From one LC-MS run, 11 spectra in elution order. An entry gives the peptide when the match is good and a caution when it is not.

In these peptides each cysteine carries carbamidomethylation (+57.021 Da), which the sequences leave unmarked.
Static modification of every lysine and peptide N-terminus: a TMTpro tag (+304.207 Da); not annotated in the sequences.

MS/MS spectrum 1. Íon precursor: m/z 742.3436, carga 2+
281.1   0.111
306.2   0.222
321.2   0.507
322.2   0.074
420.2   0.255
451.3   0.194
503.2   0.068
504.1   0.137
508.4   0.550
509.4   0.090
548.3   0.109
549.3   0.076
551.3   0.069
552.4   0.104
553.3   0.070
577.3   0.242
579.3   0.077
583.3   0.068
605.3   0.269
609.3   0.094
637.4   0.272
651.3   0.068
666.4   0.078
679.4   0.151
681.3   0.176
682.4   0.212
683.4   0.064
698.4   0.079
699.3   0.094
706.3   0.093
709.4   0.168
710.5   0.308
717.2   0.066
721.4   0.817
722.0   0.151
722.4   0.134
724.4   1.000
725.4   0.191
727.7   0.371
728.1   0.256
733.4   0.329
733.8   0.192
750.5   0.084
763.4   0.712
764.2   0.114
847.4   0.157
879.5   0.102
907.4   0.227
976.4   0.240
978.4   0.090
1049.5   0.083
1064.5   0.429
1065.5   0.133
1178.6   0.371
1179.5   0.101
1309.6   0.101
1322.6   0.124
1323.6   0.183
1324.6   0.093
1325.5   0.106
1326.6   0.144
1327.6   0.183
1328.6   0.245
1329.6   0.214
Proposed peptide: DWDGEAAEMR
Assignment confidence: very strong, 99%
PTMs: only the fixed ones
Intensity explained: 34%
Neutral mass: 1482.673 Da
What each peak is: 306.2 (y(2)), 577.3 (y(5)), 706.3 (y(6)), 763.4 (y(7)), 1064.5 (y(9)), 420.2 (b(1)), 721.4 (b(3)), 907.4 (b(5)), 978.4 (b(6)), 1049.5 (b(7)), 1178.6 (b(8)), 1309.6 (b(9)), 750.5 (a(4)), 733.4 (parent-H2O++), 764.2 (y(7) M+1), 1065.5 (y(9) M+1), 1179.5 (b(8) M+1)

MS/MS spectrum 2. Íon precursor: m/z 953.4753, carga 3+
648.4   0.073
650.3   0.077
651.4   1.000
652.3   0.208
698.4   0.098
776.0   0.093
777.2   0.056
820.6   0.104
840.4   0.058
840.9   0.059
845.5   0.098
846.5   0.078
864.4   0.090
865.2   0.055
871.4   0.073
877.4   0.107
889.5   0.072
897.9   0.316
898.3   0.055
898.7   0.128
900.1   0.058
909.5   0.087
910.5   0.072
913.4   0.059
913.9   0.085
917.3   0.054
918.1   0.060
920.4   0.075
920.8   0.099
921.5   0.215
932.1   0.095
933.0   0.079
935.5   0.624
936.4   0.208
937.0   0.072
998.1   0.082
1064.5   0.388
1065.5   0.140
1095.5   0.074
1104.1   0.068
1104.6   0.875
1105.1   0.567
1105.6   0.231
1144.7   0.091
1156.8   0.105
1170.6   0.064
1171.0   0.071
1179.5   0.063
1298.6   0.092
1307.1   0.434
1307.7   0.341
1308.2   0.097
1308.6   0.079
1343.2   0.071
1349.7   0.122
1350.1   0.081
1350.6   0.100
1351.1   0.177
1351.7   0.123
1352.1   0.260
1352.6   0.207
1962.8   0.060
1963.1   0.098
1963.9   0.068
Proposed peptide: SSGDPEQIKEDSLSEESADAR
Assignment confidence: very strong, 99%
PTMs: only the fixed ones
Intensity explained: 42%
Neutral mass: 2857.404 Da
What each peak is: 648.4 (y(6)), 864.4 (y(8)), 1064.5 (y(10)), 1179.5 (y(11)), 1104.6 (y(17)++), 651.4 (b(4)), 877.4 (b(6)), 776.0 (b(9)++), 840.9 (b(10)++), 897.9 (b(11)++), 998.1 (b(13)++), 1170.6 (b(16)++), 1307.1 (b(19)++), 1095.5 (y(17)-H2O++), 1298.6 (b(19)-H2O++ or b(19)-NH3++), 652.3 (b(4) M+1), 865.2 (y(8) M+1), 1065.5 (y(10) M+1)

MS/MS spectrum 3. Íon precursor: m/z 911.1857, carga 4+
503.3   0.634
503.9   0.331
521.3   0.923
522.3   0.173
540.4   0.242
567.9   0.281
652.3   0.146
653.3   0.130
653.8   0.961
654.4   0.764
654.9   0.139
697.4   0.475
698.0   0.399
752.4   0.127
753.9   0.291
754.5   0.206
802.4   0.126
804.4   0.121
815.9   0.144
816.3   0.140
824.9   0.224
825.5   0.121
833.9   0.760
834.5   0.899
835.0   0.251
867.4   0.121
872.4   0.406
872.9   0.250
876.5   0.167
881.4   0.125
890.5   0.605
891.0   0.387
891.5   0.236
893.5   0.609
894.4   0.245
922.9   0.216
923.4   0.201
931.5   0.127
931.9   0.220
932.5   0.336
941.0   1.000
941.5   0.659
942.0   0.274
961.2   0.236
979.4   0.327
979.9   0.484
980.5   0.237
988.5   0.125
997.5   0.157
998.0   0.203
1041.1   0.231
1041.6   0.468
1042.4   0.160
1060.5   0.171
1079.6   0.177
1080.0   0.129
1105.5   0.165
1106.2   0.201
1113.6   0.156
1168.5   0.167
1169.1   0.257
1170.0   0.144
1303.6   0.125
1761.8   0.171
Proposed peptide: SEPPSEENEEESITLCLSGDEPDAKDR
Assignment confidence: very strong, 99%
PTMs: only the fixed ones
Intensity explained: 45%
Neutral mass: 3640.714 Da
What each peak is: 567.9 (y(7)++), 653.8 (y(9)++), 753.9 (y(11)++), 833.9 (y(12)++), 890.5 (y(13)++), 941.0 (y(14)++), 997.5 (y(15)++), 1041.1 (y(16)++), 1105.5 (y(17)++), 521.3 (b(2)), 802.4 (b(5)), 931.5 (b(6)), 1060.5 (b(7)), 1303.6 (b(9)), 1761.8 (b(13)), 1168.5 (b(18)++), 872.4 (b(13)-H2O++), 922.9 (b(14)-H2O++), 979.4 (b(15)-H2O++), 503.3 (b(2)-H2O or y(6)++), 697.4 (b(4)-H2O or y(10)++), 881.4 (b(13)++ or y(13)-H2O++), 931.9 (b(14)++ or y(14)-H2O++), 522.3 (b(2) M+1)

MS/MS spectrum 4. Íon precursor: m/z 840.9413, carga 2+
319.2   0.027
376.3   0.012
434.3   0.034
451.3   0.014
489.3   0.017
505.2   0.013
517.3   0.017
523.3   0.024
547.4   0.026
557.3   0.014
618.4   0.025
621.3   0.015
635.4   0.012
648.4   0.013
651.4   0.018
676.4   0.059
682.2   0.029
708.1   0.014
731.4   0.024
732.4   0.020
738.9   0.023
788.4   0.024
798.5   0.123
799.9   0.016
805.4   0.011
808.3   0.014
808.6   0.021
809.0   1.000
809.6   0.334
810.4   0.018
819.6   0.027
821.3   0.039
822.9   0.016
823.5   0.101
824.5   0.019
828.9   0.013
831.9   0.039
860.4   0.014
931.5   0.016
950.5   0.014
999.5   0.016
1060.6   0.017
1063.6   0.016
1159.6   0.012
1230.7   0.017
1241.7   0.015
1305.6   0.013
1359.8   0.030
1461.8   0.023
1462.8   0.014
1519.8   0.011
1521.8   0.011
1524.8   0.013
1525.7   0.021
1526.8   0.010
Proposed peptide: ALELEAEVAEM[Oxidation]R
Assignment confidence: strong, 90%
PTMs: oxidation on M11
Intensity explained: 8%
Neutral mass: 1679.868 Da
What each peak is: 821.3 (y(7)), 618.4 (b(3)), 731.4 (b(4)), 1359.8 (b(10)), 434.3 (y(3)-NH3), 523.3 (y(9)-H2O++), 831.9 (parent-H2O++)

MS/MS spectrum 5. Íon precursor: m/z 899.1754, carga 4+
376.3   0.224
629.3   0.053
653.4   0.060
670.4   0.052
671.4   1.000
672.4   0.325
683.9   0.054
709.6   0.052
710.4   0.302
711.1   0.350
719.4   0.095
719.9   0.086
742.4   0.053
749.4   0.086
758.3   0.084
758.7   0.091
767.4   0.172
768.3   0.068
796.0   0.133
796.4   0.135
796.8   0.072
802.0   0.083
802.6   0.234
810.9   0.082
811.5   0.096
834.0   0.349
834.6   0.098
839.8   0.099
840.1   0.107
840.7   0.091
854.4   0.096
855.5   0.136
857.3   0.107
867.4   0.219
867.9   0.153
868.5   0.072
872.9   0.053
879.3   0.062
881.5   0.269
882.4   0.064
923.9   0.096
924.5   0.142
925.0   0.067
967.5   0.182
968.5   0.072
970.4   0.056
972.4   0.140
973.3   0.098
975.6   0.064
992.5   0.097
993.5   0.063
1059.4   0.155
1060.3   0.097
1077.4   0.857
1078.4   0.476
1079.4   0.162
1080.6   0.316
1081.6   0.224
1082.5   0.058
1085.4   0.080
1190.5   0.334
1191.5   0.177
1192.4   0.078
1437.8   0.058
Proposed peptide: APPTPPPSTDTAPQPDSSLEILPEEEDEGADS
Assignment confidence: weak, 60%
Also possible: other (weak, 40%)
Neutral mass: 3592.672 Da
What each peak is: 1077.4 (y(10)), 1190.5 (y(11)), 376.3 (b(1)), 671.4 (b(4)), 1437.8 (b(12)), 1059.4 (y(10)-H2O), 653.4 (b(4)-H2O), 672.4 (b(4) M+1), 1060.3 (y(10)-H2O M+1), 1078.4 (y(10) M+1), 1191.5 (y(11) M+1)

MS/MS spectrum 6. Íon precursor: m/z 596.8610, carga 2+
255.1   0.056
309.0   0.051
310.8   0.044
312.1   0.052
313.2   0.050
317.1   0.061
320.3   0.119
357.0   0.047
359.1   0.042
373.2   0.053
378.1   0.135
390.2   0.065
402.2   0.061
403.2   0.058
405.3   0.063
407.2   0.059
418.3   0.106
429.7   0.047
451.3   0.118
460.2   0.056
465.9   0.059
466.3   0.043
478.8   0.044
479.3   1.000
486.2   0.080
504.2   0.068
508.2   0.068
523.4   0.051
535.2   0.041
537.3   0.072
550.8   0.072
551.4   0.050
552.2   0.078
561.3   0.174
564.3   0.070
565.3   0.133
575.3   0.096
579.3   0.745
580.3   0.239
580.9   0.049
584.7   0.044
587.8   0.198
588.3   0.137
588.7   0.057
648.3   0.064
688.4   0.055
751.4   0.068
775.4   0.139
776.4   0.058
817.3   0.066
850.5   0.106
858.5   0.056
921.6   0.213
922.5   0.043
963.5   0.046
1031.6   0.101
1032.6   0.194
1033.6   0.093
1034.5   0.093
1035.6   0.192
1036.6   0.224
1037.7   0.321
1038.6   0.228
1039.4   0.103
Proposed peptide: LFWVAPR
Assignment confidence: strong, 90%
PTMs: only the fixed ones
Intensity explained: 16%
Neutral mass: 1191.707 Da
What each peak is: 775.4 (y(6)), 418.3 (b(1)), 565.3 (b(2)), 751.4 (b(3)), 850.5 (b(4)), 921.6 (b(5)), 255.1 (y(2)-NH3), 390.2 (a(1)), 587.8 (parent-H2O++), 776.4 (y(6) M+1), 922.5 (b(5) M+1)

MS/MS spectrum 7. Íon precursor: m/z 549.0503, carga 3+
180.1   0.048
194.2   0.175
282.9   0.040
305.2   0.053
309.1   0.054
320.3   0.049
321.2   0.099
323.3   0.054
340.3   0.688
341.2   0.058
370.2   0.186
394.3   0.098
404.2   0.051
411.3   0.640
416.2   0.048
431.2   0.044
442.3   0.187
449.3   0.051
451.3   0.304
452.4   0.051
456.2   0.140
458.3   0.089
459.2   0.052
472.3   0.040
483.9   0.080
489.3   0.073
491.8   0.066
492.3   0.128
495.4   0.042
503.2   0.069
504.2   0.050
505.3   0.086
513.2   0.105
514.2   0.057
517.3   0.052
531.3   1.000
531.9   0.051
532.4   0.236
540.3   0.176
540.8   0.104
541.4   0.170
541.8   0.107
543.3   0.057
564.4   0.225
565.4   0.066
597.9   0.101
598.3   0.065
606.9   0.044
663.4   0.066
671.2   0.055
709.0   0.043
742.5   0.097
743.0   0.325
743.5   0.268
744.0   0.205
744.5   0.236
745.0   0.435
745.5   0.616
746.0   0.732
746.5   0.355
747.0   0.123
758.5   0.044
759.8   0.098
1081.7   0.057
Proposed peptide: VRPLVLVIK
Assignment confidence: strong, 90%
PTMs: only the fixed ones
Intensity explained: 12%
Neutral mass: 1644.129 Da
What each peak is: 451.3 (y(1)), 564.4 (y(2)), 282.9 (y(2)++), 663.4 (y(3)), 404.2 (b(1)), 492.3 (b(6)++), 1081.7 (b(7)), 541.8 (b(7)++), 597.9 (b(8)++), 452.4 (y(1) M+1), 565.4 (y(2) M+1)

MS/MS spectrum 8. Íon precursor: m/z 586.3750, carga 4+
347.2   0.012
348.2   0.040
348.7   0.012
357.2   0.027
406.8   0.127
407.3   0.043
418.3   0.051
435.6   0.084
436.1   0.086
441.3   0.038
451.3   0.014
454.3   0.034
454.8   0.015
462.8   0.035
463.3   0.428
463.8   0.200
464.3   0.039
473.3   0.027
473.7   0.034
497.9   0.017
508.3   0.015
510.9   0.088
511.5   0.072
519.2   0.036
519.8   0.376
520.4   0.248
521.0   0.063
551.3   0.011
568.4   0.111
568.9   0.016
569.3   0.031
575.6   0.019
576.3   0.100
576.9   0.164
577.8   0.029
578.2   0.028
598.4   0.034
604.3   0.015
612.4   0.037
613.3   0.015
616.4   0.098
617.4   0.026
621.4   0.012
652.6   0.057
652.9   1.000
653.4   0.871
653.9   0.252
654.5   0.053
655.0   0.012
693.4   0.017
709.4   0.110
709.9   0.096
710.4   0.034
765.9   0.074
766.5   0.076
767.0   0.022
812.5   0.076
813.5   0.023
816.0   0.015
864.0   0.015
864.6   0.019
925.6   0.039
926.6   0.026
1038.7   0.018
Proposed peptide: LPTPVLLPYKPQVIR
Assignment confidence: very strong, 99%
PTMs: only the fixed ones
Intensity explained: 49%
Neutral mass: 2341.471 Da
What each peak is: 612.4 (y(5)), 652.9 (y(8)++), 435.6 (y(8)+++), 709.4 (y(9)++), 765.9 (y(10)++), 576.3 (y(12)+++), 418.3 (b(1)), 616.4 (b(3)), 812.5 (b(5)), 406.8 (b(5)++), 925.6 (b(6)), 463.3 (b(6)++), 519.8 (b(7)++), 568.4 (b(8)++), 598.4 (b(3)-H2O), 510.9 (b(7)-H2O++), 613.3 (y(5) M+1), 617.4 (b(3) M+1), 813.5 (b(5) M+1), 926.6 (b(6) M+1)

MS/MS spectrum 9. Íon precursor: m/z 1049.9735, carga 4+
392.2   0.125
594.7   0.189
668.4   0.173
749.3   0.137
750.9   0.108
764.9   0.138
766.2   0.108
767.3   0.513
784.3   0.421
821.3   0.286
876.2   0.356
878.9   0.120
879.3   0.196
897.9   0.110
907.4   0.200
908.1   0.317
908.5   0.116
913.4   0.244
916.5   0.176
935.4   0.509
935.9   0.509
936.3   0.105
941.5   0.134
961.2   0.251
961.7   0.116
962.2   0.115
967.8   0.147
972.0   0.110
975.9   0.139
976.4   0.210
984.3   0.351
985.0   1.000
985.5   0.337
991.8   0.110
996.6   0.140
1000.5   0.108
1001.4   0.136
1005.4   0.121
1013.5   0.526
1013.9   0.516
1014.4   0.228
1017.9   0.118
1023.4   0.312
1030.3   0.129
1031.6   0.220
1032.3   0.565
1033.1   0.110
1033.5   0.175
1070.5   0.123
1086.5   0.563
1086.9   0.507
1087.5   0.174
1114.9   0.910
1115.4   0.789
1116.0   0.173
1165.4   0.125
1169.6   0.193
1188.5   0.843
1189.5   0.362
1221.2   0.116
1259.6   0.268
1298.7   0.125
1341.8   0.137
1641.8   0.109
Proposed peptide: SYLSGEEVEDDLDLVGAPEYECYAPDTEELEAER
Assignment confidence: strong, 90%
PTMs: only the fixed ones
Intensity explained: 27%
Neutral mass: 4195.865 Da
What each peak is: 976.4 (y(8)), 1188.5 (y(10)), 594.7 (y(10)++), 1259.6 (y(11)), 1086.5 (y(18)++), 1114.9 (y(19)++), 1221.2 (y(21)++), 392.2 (b(1)), 668.4 (b(3)), 941.5 (b(6)), 1070.5 (b(7)), 1169.6 (b(8)), 1298.7 (b(9)), 1641.8 (b(12)), 913.4 (a(6)), 1189.5 (y(10) M+1)

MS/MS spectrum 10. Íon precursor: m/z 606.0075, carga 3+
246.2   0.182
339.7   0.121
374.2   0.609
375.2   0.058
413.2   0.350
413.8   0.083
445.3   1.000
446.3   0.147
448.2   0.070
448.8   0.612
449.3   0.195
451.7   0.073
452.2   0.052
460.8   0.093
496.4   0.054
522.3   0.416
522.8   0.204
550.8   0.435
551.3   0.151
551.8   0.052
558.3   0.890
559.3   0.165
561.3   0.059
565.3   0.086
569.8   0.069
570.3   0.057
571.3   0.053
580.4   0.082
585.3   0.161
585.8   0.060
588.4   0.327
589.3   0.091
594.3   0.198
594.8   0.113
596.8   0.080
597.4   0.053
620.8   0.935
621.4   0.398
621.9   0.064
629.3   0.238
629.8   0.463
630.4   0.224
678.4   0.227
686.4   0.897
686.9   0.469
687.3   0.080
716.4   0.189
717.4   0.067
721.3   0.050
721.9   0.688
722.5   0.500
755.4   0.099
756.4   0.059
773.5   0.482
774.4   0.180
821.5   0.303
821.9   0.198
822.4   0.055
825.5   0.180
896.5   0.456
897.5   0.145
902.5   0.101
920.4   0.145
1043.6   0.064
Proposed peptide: M[Oxidation]ILFAFGSALAQAR
Assignment confidence: very strong, 99%
PTMs: oxidation on M1
Intensity explained: 59%
Neutral mass: 1815.001 Da
What each peak is: 246.2 (y(2)), 374.2 (y(3)), 445.3 (y(4)), 558.3 (y(5)), 629.3 (y(6)), 716.4 (y(7)), 773.5 (y(8)), 920.4 (y(9)), 460.8 (y(9)++), 496.4 (y(10)++), 569.8 (y(11)++), 452.2 (b(1)), 565.3 (b(2)), 678.4 (b(3)), 825.5 (b(4)), 896.5 (b(5)), 1043.6 (b(6)), 550.8 (b(7)++), 594.3 (b(8)++), 629.8 (b(9)++), 686.4 (b(10)++), 721.9 (b(11)++), 821.5 (b(13)++), 755.4 (y(8)-H2O), 902.5 (y(9)-H2O), 585.3 (b(8)-H2O++), 375.2 (y(3) M+1), 446.3 (y(4) M+1), 559.3 (y(5) M+1), 717.4 (y(7) M+1), 774.4 (y(8) M+1), 897.5 (b(5) M+1)

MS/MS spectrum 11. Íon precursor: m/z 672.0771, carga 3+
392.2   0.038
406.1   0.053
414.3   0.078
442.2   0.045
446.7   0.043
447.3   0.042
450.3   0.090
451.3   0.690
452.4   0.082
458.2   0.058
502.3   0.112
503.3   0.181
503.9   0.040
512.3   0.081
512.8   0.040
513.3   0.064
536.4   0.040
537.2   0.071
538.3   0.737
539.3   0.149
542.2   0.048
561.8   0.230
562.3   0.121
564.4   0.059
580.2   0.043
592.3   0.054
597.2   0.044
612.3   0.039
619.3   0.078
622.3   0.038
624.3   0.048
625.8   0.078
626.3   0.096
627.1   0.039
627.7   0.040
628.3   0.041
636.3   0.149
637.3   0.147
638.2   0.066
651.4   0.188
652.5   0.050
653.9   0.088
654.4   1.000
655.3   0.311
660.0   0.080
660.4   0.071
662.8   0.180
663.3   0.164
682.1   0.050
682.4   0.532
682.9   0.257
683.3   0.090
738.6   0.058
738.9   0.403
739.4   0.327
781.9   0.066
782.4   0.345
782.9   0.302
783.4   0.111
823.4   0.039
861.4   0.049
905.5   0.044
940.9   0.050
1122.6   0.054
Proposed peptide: TFAAQSLVQLLSK
Assignment confidence: very strong, 99%
PTMs: only the fixed ones
Intensity explained: 43%
Neutral mass: 2013.209 Da
What each peak is: 451.3 (y(1)), 538.3 (y(2)), 651.4 (y(3)), 406.1 (b(1)), 624.3 (b(3)), 823.4 (b(5)), 512.3 (b(7)++), 1122.6 (b(8)), 561.8 (b(8)++), 626.3 (b(9)++), 682.4 (b(10)++), 738.9 (b(11)++), 782.4 (b(12)++), 503.3 (b(7)-H2O++), 452.4 (y(1) M+1), 539.3 (y(2) M+1), 652.5 (y(3) M+1)

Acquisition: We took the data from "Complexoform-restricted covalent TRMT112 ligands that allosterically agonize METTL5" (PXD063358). Material from Homo sapiens was analysed. Ramos cells treated with competitors (50 µM, 3 h) then alkyne probes (10 µM, 1 h); lysate click-conjugated to biotin-azide, streptavidin-enriched, on-bead trypsin digest, TMT labelled, fractionated; C18 nanoLC, Orbitrap MS3-based TMT quantification. Recorded for this sample: strain: Ramos; material: cells; extract: streptavidin enrichment of probe-labelled proteins (protein-directed ABPP); method: TMT multiplex, MS3, Orbitrap; multiplexed conditions: DMSO or competitors FWG-1A, FWG-1B, FWG-2A, FWG-2B (50 µM, 3 h) followed by alkyne probes FWG-3A, FWG-3B, FWG-4A, FWG-4B (10 µM, 1 h); fraction: 03. The proteins underwent trypsin digestion. These are CID spectra. Fragments were measured at unit resolution, so match them within 0.5 m/z.